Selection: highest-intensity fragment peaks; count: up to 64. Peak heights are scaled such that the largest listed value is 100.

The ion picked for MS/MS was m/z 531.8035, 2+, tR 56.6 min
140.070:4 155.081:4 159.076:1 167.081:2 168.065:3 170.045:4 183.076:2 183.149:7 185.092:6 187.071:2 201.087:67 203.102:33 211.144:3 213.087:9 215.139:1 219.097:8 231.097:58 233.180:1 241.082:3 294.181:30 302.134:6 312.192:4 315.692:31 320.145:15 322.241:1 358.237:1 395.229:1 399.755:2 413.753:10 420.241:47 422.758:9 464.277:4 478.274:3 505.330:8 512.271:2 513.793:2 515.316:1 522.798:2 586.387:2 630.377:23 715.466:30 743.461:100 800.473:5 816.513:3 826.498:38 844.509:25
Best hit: [TMTpro]-DLPITEA
ID confidence: good, 90%
Close rivals: nothing close
Explained intensity: 83%
Cleavages seen: 4 of 6
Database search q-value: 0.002
Source protein: Leucine-rich PPR motif-containing protein, mitochondrial (Lrpprc, Q6PB66)
Taxon: Mus musculus
Peptide ends: one end was not made by the enzyme
What each peak is:
- int(LP-28), 183.149
- y2-18, 201.087
- int(TE-28), 203.102
- int(LP), 211.144
- int(TE-18), 213.087
- int(IT), 215.139
- y2, 219.097
- int(TE), 231.097
- int(PIT-18), 294.181
- y3-18, 302.134
- int(PIT), 312.192
- y3, 320.145
- b1, 420.241
- a2, 505.330
- y5-18, 512.271
- b2-18, 515.316
- precursor-18^2, 522.798
- b3, 630.377
- a4, 715.466
- b4, 743.461
- a5, 816.513
- b5-18, 826.498
- b5, 844.509

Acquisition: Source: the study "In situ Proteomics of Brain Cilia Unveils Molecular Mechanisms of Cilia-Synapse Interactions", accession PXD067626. The biological material was derived from Mus musculus. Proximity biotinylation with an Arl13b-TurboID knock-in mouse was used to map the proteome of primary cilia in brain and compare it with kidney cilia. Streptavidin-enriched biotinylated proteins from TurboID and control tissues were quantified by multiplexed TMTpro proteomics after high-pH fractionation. Sample conditions: extract: streptavidin-enriched biotinylated proteins; fraction: fraction 1. Proteolysis was carried out with trypsin. MS/MS fragmentation: HCD.